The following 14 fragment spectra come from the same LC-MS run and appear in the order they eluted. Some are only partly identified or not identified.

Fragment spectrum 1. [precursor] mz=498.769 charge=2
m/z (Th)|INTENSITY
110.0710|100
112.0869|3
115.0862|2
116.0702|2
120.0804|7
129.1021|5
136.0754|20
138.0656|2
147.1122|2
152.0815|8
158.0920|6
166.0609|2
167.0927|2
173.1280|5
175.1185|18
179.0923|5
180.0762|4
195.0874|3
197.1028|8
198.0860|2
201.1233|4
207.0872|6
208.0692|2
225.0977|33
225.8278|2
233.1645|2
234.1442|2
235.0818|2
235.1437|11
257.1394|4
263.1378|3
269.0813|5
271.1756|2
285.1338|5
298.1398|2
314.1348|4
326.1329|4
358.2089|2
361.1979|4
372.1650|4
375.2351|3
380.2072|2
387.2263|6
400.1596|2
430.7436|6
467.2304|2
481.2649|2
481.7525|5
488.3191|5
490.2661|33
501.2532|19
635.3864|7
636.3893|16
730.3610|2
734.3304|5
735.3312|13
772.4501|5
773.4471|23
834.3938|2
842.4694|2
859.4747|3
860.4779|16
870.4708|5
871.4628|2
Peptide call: HSHFISLR 99%
Backbone bonds with an ion: 6 of 7 | Organism: Homo sapiens | Neutral mass: 995.523 Da | Peptide ends: one end was not made by the enzyme
Peak annotations: 110.0710 (immonium H); 112.0869 (immonium R-NH3); 120.0804 (immonium F); 158.0920 (y1-NH3); 173.1280 (IS-CO internal); 175.1185 (y1); 197.1028 (a2); 201.1233 (IS internal); 207.0872 (b2-H2O); 225.0977 (b2); 257.1394 (HF-CO internal); 271.1756 (y2-NH3); 285.1338 (HF internal); 358.2089 (y3-NH3); 372.1650 (SHF internal); 375.2351 (y3); 488.3191 (y4); 635.3864 (y5); 772.4501 (y6); 859.4747 (y7)

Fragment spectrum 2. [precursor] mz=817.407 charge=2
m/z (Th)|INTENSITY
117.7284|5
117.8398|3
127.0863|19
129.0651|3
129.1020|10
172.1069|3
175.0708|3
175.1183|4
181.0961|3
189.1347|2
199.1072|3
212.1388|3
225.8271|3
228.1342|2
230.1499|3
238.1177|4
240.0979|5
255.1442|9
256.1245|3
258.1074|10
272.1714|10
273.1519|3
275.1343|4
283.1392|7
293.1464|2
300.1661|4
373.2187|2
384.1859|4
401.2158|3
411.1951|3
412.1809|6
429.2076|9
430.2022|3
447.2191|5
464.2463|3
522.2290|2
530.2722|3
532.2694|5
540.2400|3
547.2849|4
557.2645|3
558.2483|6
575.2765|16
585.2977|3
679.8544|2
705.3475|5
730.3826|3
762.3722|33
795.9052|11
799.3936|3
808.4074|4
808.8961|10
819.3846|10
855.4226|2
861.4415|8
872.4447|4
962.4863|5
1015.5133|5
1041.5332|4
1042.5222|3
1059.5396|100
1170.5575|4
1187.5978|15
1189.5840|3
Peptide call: SSTK[Carbamyl]QPTVGGTSSTPR 90%
Backbone bonds with an ion: 12 of 15 | Organism: Homo sapiens | Neutral mass: 1632.799 Da
Peak annotations: 175.0708 (b2); 175.1183 (y1); 181.0961 (PT-H2O internal); 199.1072 (PT internal); 255.1442 (y2-NH3); 258.1074 (b3-H2O); 272.1714 (y2); 300.1661 (K[Carbamyl]Q internal); 373.2187 (y3); 401.2158 (TK[Carbamyl]Q internal); 429.2076 (b4-H2O); 447.2191 (b4); 530.2722 (y11 2+); 547.2849 (y5); 557.2645 (b5-H2O); 558.2483 (b5-NH3); 575.2765 (b5); 585.2977 (y12-H2O 2+); 679.8544 (y13 2+); 705.3475 (y7); 730.3826 (y14 2+); 762.3722 (y8); 808.4074 (parent-H2O 2+); 808.8961 (parent-NH3 2+); 855.4226 (b8-NH3); 861.4415 (y9); 872.4447 (b8); 962.4863 (y10); 1041.5332 (y11-H2O); 1042.5222 (y11-NH3); 1059.5396 (y11); 1187.5978 (y12)

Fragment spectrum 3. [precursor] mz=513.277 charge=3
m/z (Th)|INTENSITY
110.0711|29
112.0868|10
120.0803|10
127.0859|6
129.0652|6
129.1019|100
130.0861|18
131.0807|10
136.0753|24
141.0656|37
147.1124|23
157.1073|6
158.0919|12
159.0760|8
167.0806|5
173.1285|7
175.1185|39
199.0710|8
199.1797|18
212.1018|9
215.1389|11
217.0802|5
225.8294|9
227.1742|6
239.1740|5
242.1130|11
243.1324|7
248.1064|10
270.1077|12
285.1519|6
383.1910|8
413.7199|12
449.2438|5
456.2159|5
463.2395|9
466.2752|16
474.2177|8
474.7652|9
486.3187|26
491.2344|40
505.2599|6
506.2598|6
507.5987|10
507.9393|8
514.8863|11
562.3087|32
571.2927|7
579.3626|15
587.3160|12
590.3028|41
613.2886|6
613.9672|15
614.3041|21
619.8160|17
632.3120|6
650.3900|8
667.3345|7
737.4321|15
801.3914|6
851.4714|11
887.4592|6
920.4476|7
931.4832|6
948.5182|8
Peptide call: [Carbamidomethyl]-RYNVPNSAIYKR 65%; another sequence or form 35%
Neutral mass: 1536.809 Da
Peak annotations: 112.0868 (immonium R-NH3); 136.0753 (immonium Y); 157.1073 (y1-H2O); 158.0919 (y1-NH3); 175.1185 (y1); 463.2395 (a3); 466.2752 (y3); 474.7652 (y8 2+); 491.2344 (b3); 507.5987 (parent-NH3 3+); 562.3087 (a4); 579.3626 (y4); 590.3028 (b4); 650.3900 (y5); 737.4321 (y6); 801.3914 (b6); 851.4714 (y7); 948.5182 (y8)

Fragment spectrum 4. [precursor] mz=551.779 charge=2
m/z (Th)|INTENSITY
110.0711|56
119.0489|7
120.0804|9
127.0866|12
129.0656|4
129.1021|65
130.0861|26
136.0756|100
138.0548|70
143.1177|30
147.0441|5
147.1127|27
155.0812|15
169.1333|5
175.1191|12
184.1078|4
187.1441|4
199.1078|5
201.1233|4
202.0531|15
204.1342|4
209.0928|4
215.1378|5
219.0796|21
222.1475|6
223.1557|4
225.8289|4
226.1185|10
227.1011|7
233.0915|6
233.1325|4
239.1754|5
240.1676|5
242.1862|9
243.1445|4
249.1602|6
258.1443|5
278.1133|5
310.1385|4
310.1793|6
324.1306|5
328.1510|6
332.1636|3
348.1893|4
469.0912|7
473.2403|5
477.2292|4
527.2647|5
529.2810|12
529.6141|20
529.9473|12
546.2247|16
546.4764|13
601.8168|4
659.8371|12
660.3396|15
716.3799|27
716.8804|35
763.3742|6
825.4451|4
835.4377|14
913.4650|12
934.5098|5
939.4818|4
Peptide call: YNDAHILEK 30%; another sequence or form 70%
Neutral mass: 1101.543 Da
Peak annotations: 110.0711 (immonium H); 129.1021 (y1-H2O); 130.0861 (y1-NH3); 136.0756 (immonium Y); 147.1127 (y1); 258.1443 (y2-H2O); 278.1133 (b2); 324.1306 (DAH internal); 825.4451 (y7); 939.4818 (y8)

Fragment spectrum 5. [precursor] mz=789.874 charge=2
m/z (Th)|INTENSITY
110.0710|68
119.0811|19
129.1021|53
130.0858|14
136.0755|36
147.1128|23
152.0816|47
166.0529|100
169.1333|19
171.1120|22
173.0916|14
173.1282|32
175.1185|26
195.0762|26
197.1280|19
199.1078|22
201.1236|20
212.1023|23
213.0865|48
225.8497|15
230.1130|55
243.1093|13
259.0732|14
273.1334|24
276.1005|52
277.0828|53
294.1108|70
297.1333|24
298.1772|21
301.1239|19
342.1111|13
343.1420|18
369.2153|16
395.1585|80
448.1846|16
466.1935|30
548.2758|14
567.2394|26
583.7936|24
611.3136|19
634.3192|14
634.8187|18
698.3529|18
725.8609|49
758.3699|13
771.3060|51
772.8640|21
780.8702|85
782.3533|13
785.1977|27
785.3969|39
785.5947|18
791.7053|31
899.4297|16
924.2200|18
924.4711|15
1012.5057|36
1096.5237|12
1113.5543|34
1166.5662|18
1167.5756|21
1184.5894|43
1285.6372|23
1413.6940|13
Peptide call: TPVANQSSNLTATQM[Oxidation] 99%
Backbone bonds with an ion: 11 of 14 | Organism: Homo sapiens | Neutral mass: 1577.733 Da | Peptide ends: one end was not made by the enzyme
Peak annotations: 166.0529 (y1); 169.1333 (PV-CO internal); 171.1120 (a2); 173.0916 (TA internal); 197.1280 (PV internal); 199.1078 (b2); 230.1130 (y2-CH4SO); 243.1093 (NQ internal); 276.1005 (y2-H2O); 277.0828 (y2-NH3); 294.1108 (y2); 298.1772 (b3); 369.2153 (b4); 395.1585 (y3); 448.1846 (y4-H2O); 466.1935 (y4); 567.2394 (y5); 611.3136 (b6); 698.3529 (b7); 780.8702 (parent-H2O 2+); 899.4297 (b9); 1012.5057 (b10); 1096.5237 (b11-NH3); 1113.5543 (b11); 1167.5756 (b12-NH3); 1184.5894 (b12); 1285.6372 (b13); 1413.6940 (b14)

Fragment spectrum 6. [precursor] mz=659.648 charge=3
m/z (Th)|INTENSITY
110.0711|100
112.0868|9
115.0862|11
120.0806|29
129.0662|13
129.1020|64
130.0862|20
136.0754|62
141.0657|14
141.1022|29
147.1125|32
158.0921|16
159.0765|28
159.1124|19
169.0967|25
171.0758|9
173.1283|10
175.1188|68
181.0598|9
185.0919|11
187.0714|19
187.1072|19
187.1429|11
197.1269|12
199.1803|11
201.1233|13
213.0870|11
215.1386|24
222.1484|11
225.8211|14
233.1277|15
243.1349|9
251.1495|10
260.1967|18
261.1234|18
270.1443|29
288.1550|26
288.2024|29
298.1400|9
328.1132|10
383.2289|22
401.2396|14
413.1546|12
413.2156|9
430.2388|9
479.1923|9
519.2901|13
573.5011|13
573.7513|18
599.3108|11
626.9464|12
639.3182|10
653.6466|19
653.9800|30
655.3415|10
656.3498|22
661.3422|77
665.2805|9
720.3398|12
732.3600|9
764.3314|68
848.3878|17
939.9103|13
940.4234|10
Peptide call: no reliable match
Neutral mass: 1975.922 Da

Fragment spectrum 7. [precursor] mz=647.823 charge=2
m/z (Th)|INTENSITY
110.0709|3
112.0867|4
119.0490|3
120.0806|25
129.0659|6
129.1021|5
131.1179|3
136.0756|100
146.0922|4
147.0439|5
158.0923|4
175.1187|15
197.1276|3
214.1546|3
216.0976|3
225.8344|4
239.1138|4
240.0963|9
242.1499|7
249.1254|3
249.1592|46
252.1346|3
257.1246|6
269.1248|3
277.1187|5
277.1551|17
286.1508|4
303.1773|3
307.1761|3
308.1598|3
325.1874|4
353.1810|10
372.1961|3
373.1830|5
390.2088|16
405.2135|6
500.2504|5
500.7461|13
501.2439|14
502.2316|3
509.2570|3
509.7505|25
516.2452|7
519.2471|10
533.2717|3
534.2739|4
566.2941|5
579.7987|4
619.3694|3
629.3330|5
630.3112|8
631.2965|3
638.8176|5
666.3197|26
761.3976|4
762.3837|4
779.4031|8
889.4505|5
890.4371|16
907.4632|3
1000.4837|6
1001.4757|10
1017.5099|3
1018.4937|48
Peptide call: YLQ[Ammonia-loss]QIFESQR 40%; YLQQ[Ammonia-loss]IFESQR 30%; another sequence or form 30%
Neutral mass: 1293.631 Da
Peak annotations (best match): 112.0867 (immonium R-NH3); 120.0806 (immonium F); 136.0756 (immonium Y); 158.0923 (y1-NH3); 175.1187 (y1); 214.1546 (QI-CO internal); 216.0976 (SQ internal); 240.0963 (Q[Ammonia-loss]Q internal); 242.1499 (QI internal); 249.1254 (FE-CO internal); 249.1592 (a2); 277.1187 (FE internal); 277.1551 (b2); 286.1508 (y2-NH3); 303.1773 (y2); 353.1810 (LQ[Ammonia-loss]Q internal); 372.1961 (y3-H2O); 373.1830 (y3-NH3); 390.2088 (y3); 500.2504 (Q[Ammonia-loss]QIF internal); 500.7461 (y8-H2O 2+); 501.2439 (y4-H2O); 509.7505 (y8 2+); 516.2452 (b4); 519.2471 (y4); 566.2941 (y9 2+); 629.3330 (b5); 638.8176 (parent-H2O 2+); 666.3197 (y5); 761.3976 (y6-H2O); 762.3837 (y6-NH3); 779.4031 (y6); 889.4505 (y7-H2O); 890.4371 (y7-NH3); 907.4632 (y7); 1000.4837 (y8-H2O); 1001.4757 (y8-NH3); 1018.4937 (y8)

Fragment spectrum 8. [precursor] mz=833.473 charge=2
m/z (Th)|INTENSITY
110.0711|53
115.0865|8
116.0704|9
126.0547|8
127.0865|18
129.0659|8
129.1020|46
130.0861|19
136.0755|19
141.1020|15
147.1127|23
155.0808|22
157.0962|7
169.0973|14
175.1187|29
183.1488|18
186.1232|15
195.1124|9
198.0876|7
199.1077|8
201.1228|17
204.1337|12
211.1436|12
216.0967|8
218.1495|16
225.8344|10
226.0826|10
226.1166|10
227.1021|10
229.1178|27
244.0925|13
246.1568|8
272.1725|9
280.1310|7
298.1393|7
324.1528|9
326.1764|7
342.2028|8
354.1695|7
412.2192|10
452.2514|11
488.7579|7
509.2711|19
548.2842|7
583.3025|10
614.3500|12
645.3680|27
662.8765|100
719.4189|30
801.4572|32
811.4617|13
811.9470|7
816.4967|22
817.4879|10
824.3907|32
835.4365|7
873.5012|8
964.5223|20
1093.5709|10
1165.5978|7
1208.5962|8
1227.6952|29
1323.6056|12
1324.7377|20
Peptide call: no confident match
Neutral mass: 1664.931 Da

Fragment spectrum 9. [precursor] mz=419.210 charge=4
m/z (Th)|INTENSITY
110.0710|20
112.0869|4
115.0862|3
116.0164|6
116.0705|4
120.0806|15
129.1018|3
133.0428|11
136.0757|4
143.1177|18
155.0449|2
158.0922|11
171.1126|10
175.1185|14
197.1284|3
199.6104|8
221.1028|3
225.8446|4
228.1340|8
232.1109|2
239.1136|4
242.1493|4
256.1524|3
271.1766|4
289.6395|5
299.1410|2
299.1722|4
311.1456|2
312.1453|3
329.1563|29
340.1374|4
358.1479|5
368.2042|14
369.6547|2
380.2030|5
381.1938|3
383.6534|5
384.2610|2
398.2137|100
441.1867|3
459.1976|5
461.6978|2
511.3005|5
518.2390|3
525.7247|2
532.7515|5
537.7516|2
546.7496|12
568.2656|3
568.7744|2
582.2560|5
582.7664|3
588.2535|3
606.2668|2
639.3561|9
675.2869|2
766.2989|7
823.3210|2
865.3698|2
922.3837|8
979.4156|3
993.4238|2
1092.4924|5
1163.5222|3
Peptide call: GYHTFC[Carbamidomethyl]VGLGAIPS[Dehydrated]GR 85%; another sequence or form 15%
Backbone bonds with an ion: 11 of 15 | Organism: Homo sapiens | Neutral mass: 1672.811 Da
Peak annotations: 110.0710 (immonium H); 112.0869 (immonium R-NH3); 120.0806 (immonium F); 133.0428 (immonium C(cam)); 136.0757 (immonium Y); 143.1177 (GL-CO internal); 158.0922 (y1-NH3); 171.1126 (GL internal); 175.1185 (y1); 199.6104 (y4 2+); 221.1028 (HT-H2O internal); 228.1340 (GLG internal); 239.1136 (HT internal); 242.1493 (LGA internal); 256.1524 (y5 2+); 299.1722 (GLGA internal); 340.1374 (b3-H2O); 358.1479 (b3); 380.2030 (y4-H2O); 383.6534 (b6 2+); 398.2137 (y4); 441.1867 (b4-H2O); 459.1976 (b4); 461.6978 (b8 2+); 511.3005 (y5); 518.2390 (b9 2+); 546.7496 (b10 2+); 588.2535 (b5-H2O); 606.2668 (b5); 639.3561 (y7); 766.2989 (b6); 865.3698 (b7); 922.3837 (b8); 1092.4924 (b10); 1163.5222 (b11)

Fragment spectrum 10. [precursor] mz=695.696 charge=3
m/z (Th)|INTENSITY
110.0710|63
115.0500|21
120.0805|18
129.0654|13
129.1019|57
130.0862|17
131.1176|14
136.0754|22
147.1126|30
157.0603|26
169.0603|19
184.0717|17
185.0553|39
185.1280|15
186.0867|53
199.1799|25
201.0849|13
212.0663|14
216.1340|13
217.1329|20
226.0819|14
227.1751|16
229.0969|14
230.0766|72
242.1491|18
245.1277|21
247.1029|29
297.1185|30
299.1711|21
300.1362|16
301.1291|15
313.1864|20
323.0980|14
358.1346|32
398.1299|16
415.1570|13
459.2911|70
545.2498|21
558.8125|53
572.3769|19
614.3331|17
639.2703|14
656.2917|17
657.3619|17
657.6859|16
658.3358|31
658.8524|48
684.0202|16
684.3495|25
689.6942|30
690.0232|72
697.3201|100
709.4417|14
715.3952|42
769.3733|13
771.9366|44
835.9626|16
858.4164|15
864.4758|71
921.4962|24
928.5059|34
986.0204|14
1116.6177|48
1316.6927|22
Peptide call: NN[Deamidated]QGQLIAEPFYHLPSKK 85%; N[Deamidated]NQGQLIAEPFYHLPSKK 10%
Backbone bonds with an ion: 11 of 17 | Organism: Homo sapiens | Neutral mass: 2084.066 Da
Peak annotations (best match): 110.0710 (immonium H); 120.0805 (immonium F); 129.1019 (y1-H2O); 130.0862 (y1-NH3); 136.0754 (immonium Y); 147.1126 (y1); 185.1280 (IA internal); 186.0867 (QG internal); 199.1799 (LI-CO internal); 201.0849 (AE internal); 212.0663 (b2-H2O); 216.1340 (SK internal); 217.1329 (PF-CO internal); 227.1751 (LI internal); 230.0766 (b2); 242.1491 (QL internal); 245.1277 (PF internal); 299.1711 (GQL internal); 301.1291 (YH internal); 313.1864 (PSK internal); 358.1346 (b3); 398.1299 (b4-NH3); 415.1570 (b4); 459.2911 (y4); 545.2498 (PFYH internal); 558.8125 (y9 2+); 572.3769 (y5); 614.3331 (y10-H2O 2+); 639.2703 (b6-NH3); 657.6859 (y17 3+); 658.3358 (PFYHL internal); 658.8524 (y11 2+); 689.6942 (parent-H2O 3+); 690.0232 (parent-NH3 3+); 715.3952 (y12 2+); 771.9366 (y13 2+); 835.9626 (y14 2+); 864.4758 (y15 2+); 928.5059 (y16 2+); 986.0204 (y17 2+); 1116.6177 (y9); 1316.6927 (y11)

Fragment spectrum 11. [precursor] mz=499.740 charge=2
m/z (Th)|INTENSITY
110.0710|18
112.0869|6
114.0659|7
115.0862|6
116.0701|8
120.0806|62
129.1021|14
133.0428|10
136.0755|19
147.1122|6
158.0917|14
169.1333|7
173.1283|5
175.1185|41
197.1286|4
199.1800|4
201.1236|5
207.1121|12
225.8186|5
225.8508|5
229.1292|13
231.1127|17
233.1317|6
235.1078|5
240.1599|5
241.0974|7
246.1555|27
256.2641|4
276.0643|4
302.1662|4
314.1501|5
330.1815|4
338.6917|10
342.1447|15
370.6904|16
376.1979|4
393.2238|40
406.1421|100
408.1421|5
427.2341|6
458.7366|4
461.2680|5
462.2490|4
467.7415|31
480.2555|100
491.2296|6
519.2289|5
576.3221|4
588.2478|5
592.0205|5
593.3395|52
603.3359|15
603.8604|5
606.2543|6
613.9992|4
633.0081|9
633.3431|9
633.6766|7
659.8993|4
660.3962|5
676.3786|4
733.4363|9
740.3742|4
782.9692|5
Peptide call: [Glu->pyro-Glu]-EFM[Oxidation]LSFAR 75%; another sequence or form 25%
Neutral mass: 997.465 Da
Peak annotations: 112.0869 (immonium R-NH3); 120.0806 (immonium F); 158.0917 (y1-NH3); 173.1283 (LS-CO internal); 175.1185 (y1); 201.1236 (LS internal); 207.1121 (SF-CO internal); 229.1292 (y2-NH3); 231.1127 (a2); 235.1078 (SF internal); 241.0974 (b2-H2O); 246.1555 (y2); 338.6917 (y6-CH4SO 2+); 342.1447 (b3-CH4SO); 370.6904 (y6 2+); 376.1979 (y3-NH3); 393.2238 (y3); 406.1421 (b3); 462.2490 (y4-H2O); 467.7415 (parent-CH4SO 2+); 480.2555 (y4); 491.2296 (parent-NH3 2+); 519.2289 (b4); 588.2478 (b5-H2O); 593.3395 (y5); 606.2543 (b5); 676.3786 (y6-CH4SO); 740.3742 (y6)

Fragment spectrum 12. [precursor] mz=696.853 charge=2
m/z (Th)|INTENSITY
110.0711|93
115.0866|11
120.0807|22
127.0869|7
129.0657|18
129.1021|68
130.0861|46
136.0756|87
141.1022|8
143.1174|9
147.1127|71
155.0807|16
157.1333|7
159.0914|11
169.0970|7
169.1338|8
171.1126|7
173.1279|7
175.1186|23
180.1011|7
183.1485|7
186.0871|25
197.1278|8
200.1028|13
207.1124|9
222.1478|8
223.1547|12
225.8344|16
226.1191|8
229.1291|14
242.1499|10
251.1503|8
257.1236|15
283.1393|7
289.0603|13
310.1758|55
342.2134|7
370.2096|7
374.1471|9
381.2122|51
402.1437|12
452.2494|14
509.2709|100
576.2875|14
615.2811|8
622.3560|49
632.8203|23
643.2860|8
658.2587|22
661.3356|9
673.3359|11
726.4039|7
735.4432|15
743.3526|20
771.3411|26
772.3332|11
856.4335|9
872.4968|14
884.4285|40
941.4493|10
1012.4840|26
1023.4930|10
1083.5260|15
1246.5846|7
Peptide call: AGGALC[Trioxidation]HILGAAYK 90%
Backbone bonds with an ion: 13 of 13 | Organism: Homo sapiens | Neutral mass: 1391.691 Da
Peak annotations: 110.0711 (immonium H); 129.0657 (b2); 129.1021 (y1-H2O); 130.0861 (y1-NH3); 136.0756 (immonium Y); 143.1174 (LG-CO internal); 147.1127 (y1); 171.1126 (LG internal); 186.0871 (b3); 200.1028 (GAA internal); 223.1547 (HI-CO internal); 229.1291 (a4); 242.1499 (GAL internal); 251.1503 (HI internal); 257.1236 (b4); 289.0603 (C[Trioxidation]H internal); 310.1758 (y2); 342.2134 (a5); 370.2096 (b5); 381.2122 (y3); 402.1437 (LC[Trioxidation]H internal); 452.2494 (y4); 509.2709 (y5); 622.3560 (y6); 632.8203 (y12 2+); 658.2587 (b7); 661.3356 (y13 2+); 735.4432 (y7); 743.3526 (a8); 771.3411 (b8); 856.4335 (a9); 872.4968 (y8); 884.4285 (b9); 941.4493 (b10); 1012.4840 (b11); 1023.4930 (y9); 1083.5260 (b12); 1246.5846 (b13)

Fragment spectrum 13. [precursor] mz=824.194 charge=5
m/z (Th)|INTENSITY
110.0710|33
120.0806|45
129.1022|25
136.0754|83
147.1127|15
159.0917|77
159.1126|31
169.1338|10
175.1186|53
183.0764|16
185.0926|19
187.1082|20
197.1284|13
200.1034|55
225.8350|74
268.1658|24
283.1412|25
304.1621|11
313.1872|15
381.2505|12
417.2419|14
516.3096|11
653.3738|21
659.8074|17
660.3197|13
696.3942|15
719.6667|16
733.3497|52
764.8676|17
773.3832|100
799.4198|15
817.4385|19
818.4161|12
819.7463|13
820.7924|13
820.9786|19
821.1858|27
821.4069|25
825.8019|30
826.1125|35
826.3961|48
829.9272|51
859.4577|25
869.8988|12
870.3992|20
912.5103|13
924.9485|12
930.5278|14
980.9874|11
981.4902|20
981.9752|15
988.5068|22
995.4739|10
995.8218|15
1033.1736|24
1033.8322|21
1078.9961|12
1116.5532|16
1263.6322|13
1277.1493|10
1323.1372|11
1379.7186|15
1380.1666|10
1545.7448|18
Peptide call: SVD[Dehydrated]LGEDNVTEQTNHIIIPSYASWFDYNC[Carbamidomethyl]IHVIER 10%; SVDLGED[Dehydrated]NVTEQTNHIIIPSYASWFDYNC[Carbamidomethyl]IHVIER 5%; SVDLGEDNVT[Dehydrated]EQTNHIIIPSYASWFDYNC[Carbamidomethyl]IHVIER 5%; SVDLGEDNVTEQT[Dehydrated]NHIIIPSYASWFDYNC[Carbamidomethyl]IHVIER 5%; another sequence or form 75%
Neutral mass: 4115.934 Da
Peak annotations (best match): 110.0710 (immonium H); 120.0806 (immonium F); 136.0754 (immonium Y); 159.0917 (immonium W); 159.1126 (a2); 175.1186 (y1); 187.1082 (b2); 304.1621 (y2); 417.2419 (y3); 516.3096 (y4); 653.3738 (y5); 659.8074 (y10 2+); 719.6667 (y17 3+); 733.3497 (y11 2+); 820.7924 (parent-NH3 5+); 826.3961 (y12 2+); 869.8988 (y13 2+); 870.3992 (y13 2+ isotope); 980.9874 (b18 2+); 981.4902 (b18 2+ isotope); 1078.9961 (y17 2+)

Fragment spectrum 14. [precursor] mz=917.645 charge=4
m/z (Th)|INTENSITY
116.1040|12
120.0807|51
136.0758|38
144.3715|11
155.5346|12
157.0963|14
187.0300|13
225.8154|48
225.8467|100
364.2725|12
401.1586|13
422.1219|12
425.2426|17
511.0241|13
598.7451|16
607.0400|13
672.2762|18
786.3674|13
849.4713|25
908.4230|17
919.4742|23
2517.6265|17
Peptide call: YQDIDSMVEDFVMMFNNAC[Carbamidomethyl]TYNEPESLIYK picked at isotope +1 20%; YQDIDSMVEDFVMMFNN[Deamidated]AC[Carbamidomethyl]TYNEPESLIYK 15%; YQDIDSMVEDFVMMFN[Deamidated]NAC[Carbamidomethyl]TYNEPESLIYK 15%; YQDIDSMVEDFVMMFNNAC[Carbamidomethyl]TYN[Deamidated]EPESLIYK 10%; another sequence or form 40%
Neutral mass: 3666.551 Da (M+1 peak)
Peak annotations (best match): 120.0807 (immonium F); 136.0758 (immonium Y); 425.2426 (y7 2+); 849.4713 (y7); 908.4230 (y15 2+)

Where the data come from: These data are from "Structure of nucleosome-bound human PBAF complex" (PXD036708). The sample under study is from Homo sapiens. Recorded for this sample: strain: Expi293F; material: purified recombinant PBAF complex bound to acetylated nucleosome; treatment: DSS cross-linking with ADP-BeF3. The protease used was trypsin. Spectra were recorded on Q Exactive using HCD fragmentation.